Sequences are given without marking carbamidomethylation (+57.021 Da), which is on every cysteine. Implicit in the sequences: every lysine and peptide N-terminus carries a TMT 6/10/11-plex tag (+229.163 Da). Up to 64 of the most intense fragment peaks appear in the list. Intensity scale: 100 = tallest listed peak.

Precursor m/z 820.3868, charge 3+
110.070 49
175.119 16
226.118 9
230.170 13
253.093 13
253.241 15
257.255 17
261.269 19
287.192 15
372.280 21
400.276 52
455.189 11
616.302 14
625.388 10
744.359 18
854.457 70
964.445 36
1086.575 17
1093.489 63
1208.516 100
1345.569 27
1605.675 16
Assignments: imm. H at 110.070, y1 at 175.119, internal PQ at 226.118, tag ion at 230.170, internal HD at 253.093, b1 at 287.192, a2 at 372.280, b2 at 400.276, internal PQND at 455.189, y5 at 616.302, b4 at 625.388, y7 at 744.359, b6 at 854.457, y9 at 964.445, y10 at 1093.489, y11 at 1208.516, y12 at 1345.569, y14 at 1605.675
Candidate: GIPQNDPYHDEGYGAPSQER, probability 99%
Modified residues: only the fixed ones
Monoisotopic mass: 2458.1352 Da
Precursor mass error: +1.4 ppm
Protein: Major facilitator superfamily (MFS) profile domain-containing protein (MGAL_10B029002, A0A8B6G4L0)
Organism: Mytilus galloprovincialis
Neutral mass: 2458.139 Da

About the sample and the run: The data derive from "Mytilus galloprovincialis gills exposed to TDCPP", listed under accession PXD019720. Sample source (organism): Mytilus galloprovincialis. Sample conditions: run type: fraction series; material: gills; mixed conditions: control, solvent control (acetone) and TDCPP 10 µg/L at 7 and 28 days; extract: high pH reversed-phase peptide fraction; fraction: fraction 1. Peptides were produced with trypsin as the protease. The instrument in this experiment was LTQ Orbitrap Elite.